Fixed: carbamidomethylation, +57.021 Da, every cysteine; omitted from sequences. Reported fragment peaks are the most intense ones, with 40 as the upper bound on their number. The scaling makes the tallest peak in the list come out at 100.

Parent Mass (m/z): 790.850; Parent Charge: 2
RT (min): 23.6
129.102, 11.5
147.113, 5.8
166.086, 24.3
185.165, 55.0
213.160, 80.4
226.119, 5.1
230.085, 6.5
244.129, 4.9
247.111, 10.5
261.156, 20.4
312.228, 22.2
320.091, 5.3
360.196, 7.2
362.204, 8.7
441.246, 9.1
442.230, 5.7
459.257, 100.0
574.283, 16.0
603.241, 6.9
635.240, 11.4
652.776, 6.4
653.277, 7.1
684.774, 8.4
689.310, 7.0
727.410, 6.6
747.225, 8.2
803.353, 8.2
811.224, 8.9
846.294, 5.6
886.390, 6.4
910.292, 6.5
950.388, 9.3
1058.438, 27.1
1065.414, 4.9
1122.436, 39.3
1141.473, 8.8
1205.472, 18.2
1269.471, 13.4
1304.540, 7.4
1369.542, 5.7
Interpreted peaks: [(129.10, "y1-H2O"), (147.11, "y1"), (185.17, "a2"), (213.16, "b2"), (244.13, "y2-NH3"), (247.11, "internal VM[Oxidation]"), (261.16, "y2"), (312.23, "b3"), (320.09, "internal M[Oxidation]GD"), (360.20, "internal LVM[Oxidation]"), (362.20, "y3"), (441.25, "y4-H2O"), (442.23, "y4-NH3"), (574.28, "y5"), (603.24, "y11-CH4SO 2+"), (635.24, "y11 2+"), (652.78, "y12-CH4SO 2+"), (653.28, "y12-CH4SO 2+ 13C"), (684.77, "y12 2+"), (689.31, "y6"), (803.35, "y7"), (886.39, "y8-CH4SO"), (950.39, "y8"), (1058.44, "y10-CH4SO"), (1065.41, "y9"), (1122.44, "b10"), (1205.47, "y11-CH4SO"), (1269.47, "y11"), (1304.54, "y12-CH4SO")]
Match: VLVM[Oxidation]GDM[Oxidation]NDDPTNK (99%)
Intensity explained: 70%; Cleavages seen: 11 of 13; Order taken from the database: V1-L2, M4-G5

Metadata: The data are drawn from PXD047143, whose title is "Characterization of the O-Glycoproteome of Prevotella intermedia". This sample is of Prevotella intermedia ATCC 25611 = DSM 20706 origin. The protease here was trypsin. The spectra were recorded on Orbitrap Fusion Lumos.